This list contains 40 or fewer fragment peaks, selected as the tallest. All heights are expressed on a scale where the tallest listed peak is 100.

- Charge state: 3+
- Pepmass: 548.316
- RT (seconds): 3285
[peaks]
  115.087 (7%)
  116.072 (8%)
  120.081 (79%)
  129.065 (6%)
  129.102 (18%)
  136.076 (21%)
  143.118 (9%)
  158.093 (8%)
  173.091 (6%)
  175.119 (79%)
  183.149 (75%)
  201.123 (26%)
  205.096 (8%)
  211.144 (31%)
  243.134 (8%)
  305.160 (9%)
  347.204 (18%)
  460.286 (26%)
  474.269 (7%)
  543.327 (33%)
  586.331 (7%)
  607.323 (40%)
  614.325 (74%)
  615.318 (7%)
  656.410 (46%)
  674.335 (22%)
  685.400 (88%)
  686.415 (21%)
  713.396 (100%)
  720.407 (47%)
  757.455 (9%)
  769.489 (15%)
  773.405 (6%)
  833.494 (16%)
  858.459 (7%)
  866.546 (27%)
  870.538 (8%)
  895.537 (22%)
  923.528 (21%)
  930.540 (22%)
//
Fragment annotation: [(175.119, "y1"), (347.204, "y3"), (460.286, "y4"), (607.323, "y5"), (720.407, "y6"), (833.494, "y7"), (930.540, "y8"), (614.325, "b6"), (713.396, "b7"), (923.528, "b9"), (158.093, "y1-NH3"), (543.327, "y5-CH4SO"), (656.410, "y6-CH4SO"), (769.489, "y7-CH4SO"), (866.546, "y8-CH4SO"), (586.331, "a6"), (685.400, "a7"), (895.537, "a9"), (173.091, "int TA"), (183.149, "int PI-CO"), (211.144, "int PI")]
Peptide call: IRAESGVPIIM(+15.99)LTAR [75%]; alternatively IRAESGVPILM(+15.99)LTAR [25%]

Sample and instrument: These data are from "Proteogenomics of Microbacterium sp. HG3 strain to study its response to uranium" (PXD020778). The material is from Microbacterium sp. Proteins were separated by SDS-PAGE, gel bands were excised and digested with trypsin, and peptides were analysed by nanoLC-MS/MS with a 180-min gradient on a Q Exactive HF. The sample: strain: HG3. enzyme=trypsin. Instrument: Q Exactive HF.